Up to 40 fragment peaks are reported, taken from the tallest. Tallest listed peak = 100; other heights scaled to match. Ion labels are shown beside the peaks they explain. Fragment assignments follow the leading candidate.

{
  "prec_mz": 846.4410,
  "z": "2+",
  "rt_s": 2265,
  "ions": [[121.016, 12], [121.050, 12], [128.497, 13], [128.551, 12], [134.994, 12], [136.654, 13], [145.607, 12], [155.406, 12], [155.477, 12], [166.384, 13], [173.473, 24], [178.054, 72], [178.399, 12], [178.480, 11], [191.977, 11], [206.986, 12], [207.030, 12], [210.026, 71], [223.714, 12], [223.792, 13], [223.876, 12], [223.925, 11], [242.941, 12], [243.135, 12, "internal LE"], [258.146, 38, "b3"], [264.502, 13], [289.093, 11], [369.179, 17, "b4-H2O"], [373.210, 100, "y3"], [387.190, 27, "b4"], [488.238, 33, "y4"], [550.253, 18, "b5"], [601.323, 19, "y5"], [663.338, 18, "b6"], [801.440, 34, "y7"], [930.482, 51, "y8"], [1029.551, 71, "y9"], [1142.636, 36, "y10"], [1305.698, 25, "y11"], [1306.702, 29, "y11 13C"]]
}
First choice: SGLEYLVESIIDPEK
Certainty: confident
Modifications: none | Calculated monoisotopic mass: 1690.8665 Da | Precursor error: +0.5 ppm | Intensity explained: 55% | Order not shown by the fragments: S1-L3, S9-I10, P13-K15

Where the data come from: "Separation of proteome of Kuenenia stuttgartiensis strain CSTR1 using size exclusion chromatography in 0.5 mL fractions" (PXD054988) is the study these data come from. The sample was prepared from Candidatus Kuenenia stuttgartensis. Sample conditions: run type: fraction series; strain: CSTR1; material: cell extract; extract: size exclusion fraction F3 (0.5 mL); fraction: F3. Proteolytic enzyme: trypsin. Setup: Orbitrap Fusion, HCD.